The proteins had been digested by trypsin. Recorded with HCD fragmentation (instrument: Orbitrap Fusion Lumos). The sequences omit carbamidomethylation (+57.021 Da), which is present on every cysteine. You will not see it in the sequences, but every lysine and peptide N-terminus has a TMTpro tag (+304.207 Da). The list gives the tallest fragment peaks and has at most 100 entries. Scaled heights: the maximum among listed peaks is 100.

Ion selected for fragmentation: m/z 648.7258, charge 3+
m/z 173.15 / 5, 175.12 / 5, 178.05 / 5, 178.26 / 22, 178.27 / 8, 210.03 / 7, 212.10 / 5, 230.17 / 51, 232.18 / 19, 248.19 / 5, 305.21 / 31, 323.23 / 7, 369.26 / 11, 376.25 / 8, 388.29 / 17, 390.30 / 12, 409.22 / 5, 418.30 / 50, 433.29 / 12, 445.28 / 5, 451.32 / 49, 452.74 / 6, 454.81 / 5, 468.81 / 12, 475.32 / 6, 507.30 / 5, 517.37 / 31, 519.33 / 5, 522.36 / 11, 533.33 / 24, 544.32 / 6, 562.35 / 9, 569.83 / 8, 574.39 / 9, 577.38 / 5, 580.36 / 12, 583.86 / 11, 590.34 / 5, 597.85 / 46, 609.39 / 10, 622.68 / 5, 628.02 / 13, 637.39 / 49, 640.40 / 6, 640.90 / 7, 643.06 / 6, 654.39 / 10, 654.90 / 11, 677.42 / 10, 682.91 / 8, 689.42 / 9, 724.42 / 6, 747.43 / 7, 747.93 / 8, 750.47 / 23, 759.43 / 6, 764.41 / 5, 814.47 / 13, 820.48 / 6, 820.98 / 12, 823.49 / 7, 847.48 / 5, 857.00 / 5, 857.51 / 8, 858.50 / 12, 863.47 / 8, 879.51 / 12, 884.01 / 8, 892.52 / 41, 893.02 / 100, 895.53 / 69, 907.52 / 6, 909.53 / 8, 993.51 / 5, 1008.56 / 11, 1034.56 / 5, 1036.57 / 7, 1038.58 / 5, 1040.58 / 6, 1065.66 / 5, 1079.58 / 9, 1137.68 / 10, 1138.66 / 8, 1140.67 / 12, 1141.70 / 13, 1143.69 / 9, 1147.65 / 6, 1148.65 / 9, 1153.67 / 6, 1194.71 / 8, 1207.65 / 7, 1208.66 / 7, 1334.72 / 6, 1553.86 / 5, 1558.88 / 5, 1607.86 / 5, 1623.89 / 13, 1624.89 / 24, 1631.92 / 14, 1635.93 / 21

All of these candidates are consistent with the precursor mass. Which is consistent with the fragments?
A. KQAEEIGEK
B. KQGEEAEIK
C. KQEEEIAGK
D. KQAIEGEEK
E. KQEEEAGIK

(A)
Tally of matched b and y ions: 18 for A, 6 for B, 6 for C, 10 for D and 6 for E.

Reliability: near certain, 99%
Explained peaks: 451.32 is y1, 637.39 is y3, 597.85 is b5(2+), 305.21 is intact tag, 533.33 is b4(2+), 750.47 is y4, 879.51 is y5, 468.81 is b3(2+), 433.29 is b2(2+), 580.36 is y2, 369.26 is b1(2+), 654.90 is b6(2+) 13C, 1008.56 is y6, 654.39 is b6(2+), 562.35 is y2-H2O, 1079.58 is y7, 1194.71 is b5, 682.91 is b7(2+), 747.93 is b8(2+) 13C, 747.43 is b8(2+), 1208.66 is y8 13C, 1207.65 is y8, 1065.66 is b4